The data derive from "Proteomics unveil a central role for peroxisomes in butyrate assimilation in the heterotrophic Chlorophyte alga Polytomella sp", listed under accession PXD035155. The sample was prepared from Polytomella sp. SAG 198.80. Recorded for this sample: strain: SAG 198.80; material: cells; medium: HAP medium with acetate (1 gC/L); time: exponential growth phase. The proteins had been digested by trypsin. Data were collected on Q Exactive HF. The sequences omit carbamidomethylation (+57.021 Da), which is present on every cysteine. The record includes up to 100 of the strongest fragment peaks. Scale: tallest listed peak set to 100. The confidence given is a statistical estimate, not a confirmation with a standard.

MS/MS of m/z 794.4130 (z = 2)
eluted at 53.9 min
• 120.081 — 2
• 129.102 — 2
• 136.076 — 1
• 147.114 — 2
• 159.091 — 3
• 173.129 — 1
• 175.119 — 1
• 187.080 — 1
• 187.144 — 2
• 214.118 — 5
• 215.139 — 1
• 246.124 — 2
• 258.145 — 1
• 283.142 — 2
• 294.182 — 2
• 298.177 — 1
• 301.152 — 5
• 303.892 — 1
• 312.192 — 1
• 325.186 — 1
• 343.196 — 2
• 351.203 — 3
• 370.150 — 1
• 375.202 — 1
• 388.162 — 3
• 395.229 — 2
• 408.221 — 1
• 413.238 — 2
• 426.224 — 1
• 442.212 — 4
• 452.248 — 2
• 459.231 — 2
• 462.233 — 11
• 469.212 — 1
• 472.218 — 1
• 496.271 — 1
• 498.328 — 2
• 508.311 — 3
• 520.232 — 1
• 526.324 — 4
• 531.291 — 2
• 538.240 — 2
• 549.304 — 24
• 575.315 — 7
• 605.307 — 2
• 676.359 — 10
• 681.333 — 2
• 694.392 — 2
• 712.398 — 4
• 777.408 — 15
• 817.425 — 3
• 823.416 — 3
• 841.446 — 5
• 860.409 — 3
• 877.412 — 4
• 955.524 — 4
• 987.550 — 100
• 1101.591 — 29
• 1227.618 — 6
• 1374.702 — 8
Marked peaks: 987.550 is y8 | 1101.591 is y9 | 777.408 is y6 | 462.233 is y3 | 676.359 is y5 | 1374.702 is y11 | 575.315 is y4 | 214.118 is b2 | 301.152 is b3 | 526.324 is int PLTTL | 712.398 is int PLTTLW | 159.091 is immonium W | 388.162 is int NSW | 283.142 is b3-H2O | 187.144 is int LT-CO | 147.114 is y1 | 294.182 is int PLT-H2O | 413.238 is int PLTT | 129.102 is y1-H2O | 469.212 is b4-H2O | 370.150 is int NSW-H2O | 312.192 is int PLT | 258.145 is y2-H2O | 215.139 is int LT | 325.186 is int NPL
Sequences that fit:
- VNSWNPLTTLWEK, 0.99
Mods: none
Molecular formula: C74H110N18O21
Error: +1.4 ppm
Intensity explained: 69%
Observed mass: 1586.811 Da
Stretches of unproven order: V1-N2, P6-L7, W11-E12